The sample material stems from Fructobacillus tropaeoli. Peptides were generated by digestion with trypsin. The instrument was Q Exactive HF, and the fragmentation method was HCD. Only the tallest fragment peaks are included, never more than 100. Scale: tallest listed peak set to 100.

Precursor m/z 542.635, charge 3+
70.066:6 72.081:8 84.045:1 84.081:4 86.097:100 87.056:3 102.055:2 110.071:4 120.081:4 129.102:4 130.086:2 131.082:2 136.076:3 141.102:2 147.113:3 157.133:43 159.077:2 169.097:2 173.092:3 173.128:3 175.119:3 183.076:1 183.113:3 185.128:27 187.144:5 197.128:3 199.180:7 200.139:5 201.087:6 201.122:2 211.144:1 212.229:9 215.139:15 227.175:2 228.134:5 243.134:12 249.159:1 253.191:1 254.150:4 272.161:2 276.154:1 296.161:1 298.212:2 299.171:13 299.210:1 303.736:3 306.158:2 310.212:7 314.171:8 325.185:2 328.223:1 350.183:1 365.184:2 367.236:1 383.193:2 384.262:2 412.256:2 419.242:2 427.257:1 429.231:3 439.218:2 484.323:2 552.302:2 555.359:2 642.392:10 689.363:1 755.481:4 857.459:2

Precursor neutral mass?
1624.883 Da = 3 × (m/z − 1.00728).

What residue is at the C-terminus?
Lysine [K].

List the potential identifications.
1. ALLEALSAPAHLYEK | firm, 99%

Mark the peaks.
mz,ion
147.113,y1
276.154,y2
439.218,y3
552.302,y4
689.363,y5
857.459,y7
429.231,y7++
185.128,b2
298.212,b3
427.257,b4
129.102,y1-H2O
130.086,y1-NH3
157.133,a2
131.082,int(SA-CO)
141.102,int(AP-CO)
159.077,int(SA)
169.097,int(AP)
173.092,int(EA-CO)
173.128,int(LS-CO)
183.076,int(EA-H2O)
183.113,int(LS-H2O)
199.180,int(LL-CO)
201.087,int(EA)
201.122,int(LS)
215.139,int(LE-CO)
227.175,int(LL)
243.134,int(LE)
254.150,int(ALS-H2O)
272.161,int(ALS)
296.161,int(LEA-H2O)
306.158,int(PAH)
314.171,int(LEA)
419.242,int(PAHL)
70.066,imm. P
84.045,imm. E-H2O
84.081,imm. K-NH3
86.097,imm. L/I
102.055,imm. E
110.071,imm. H
136.076,imm. Y

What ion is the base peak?
Ion: imm. L/I. m/z: 86.097. Corresponds to the immonium ion of leucine or isoleucine.

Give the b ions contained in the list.
b2, b3 and b4.

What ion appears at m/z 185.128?
The peak at m/z 185.128 is b2: the first 2 residues (AL), charge 1+.